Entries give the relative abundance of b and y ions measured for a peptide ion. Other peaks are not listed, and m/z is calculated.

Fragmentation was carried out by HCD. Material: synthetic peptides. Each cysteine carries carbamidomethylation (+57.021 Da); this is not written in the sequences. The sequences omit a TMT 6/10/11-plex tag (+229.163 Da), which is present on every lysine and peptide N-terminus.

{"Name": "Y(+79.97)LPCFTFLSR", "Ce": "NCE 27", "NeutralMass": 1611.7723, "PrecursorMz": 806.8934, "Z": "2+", "mz": [175.119, 262.151, 375.235, 473.200, 522.303, 586.284, 623.351, 770.420, 843.367, 990.436, 1027.503, 1091.483, 1140.587], "abundance": [52, 36, 19, 70, 20, 100, 28, 23, 25, 25, 84, 11, 28], "ion": ["y1", "y2", "y3", "b1", "y4", "b2", "y5", "y6", "b4", "b5", "y8", "b6", "y9"]}

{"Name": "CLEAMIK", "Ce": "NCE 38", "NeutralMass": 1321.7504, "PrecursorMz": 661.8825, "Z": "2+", "mz": [376.276, 390.201, 489.360, 503.285, 620.400, 632.328, 691.437, 703.365, 820.480, 834.405, 933.564, 947.489], "abundance": [96, 100, 45, 30, 37, 75, 48, 72, 25, 60, 22, 22], "ion": ["y1", "b1", "y2", "b2", "y3", "b3", "y4", "b4", "y5", "b5", "y6", "b6"]}

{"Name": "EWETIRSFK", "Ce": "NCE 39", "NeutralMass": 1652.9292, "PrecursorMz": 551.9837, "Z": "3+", "mz": [262.176, 359.213, 376.276, 383.742, 440.284, 490.808, 522.787, 523.344, 545.292, 555.329, 566.303, 610.376, 639.838, 648.369, 674.335, 766.477, 775.382, 888.466], "abundance": [3, 50, 55, 6, 13, 59, 25, 43, 40, 9, 8, 100, 9, 58, 74, 2, 59, 11], "ion": ["y2++", "b1", "y1", "y4++", "y5++", "y6++", "b6++", "y2", "b2", "y7++", "b7++", "y3", "b8++", "y8++", "b3", "y4", "b4", "b5"]}

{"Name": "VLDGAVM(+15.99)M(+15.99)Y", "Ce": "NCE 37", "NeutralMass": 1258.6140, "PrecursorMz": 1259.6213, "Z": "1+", "mz": [329.117, 329.239, 442.323, 476.152, 557.350, 614.371, 685.408, 784.477, 931.512], "abundance": [3, 54, 26, 2, 99, 57, 100, 46, 4], "ion": ["y2", "b1", "b2", "y3", "b3", "b4", "b5", "b6", "b7"]}

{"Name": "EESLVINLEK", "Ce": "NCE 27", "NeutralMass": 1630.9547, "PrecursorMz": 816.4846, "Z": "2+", "mz": [359.213, 376.276, 488.255, 505.318, 575.287, 618.402, 688.371, 732.445, 787.440, 845.529, 900.524, 944.598, 1014.567, 1057.682, 1127.651, 1144.714, 1256.694, 1273.756], "abundance": [39, 76, 43, 40, 31, 29, 61, 65, 100, 75, 51, 34, 16, 13, 17, 25, 21, 15], "ion": ["b1", "y1", "b2", "y2", "b3", "y3", "b4", "y4", "b5", "y5", "b6", "y6", "b7", "y7", "b8", "y8", "b9", "y9"]}

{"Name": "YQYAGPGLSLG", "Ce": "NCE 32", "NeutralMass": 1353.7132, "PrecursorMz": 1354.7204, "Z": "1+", "mz": [393.234, 521.292, 543.314, 600.335, 684.355, 755.393, 812.414, 909.467, 966.488, 1079.572, 1166.604, 1279.688], "abundance": [22, 67, 10, 7, 81, 100, 76, 3, 38, 34, 37, 17], "ion": ["b1", "b2", "y6", "y7", "b3", "b4", "b5", "b6", "b7", "b8", "b9", "b10"]}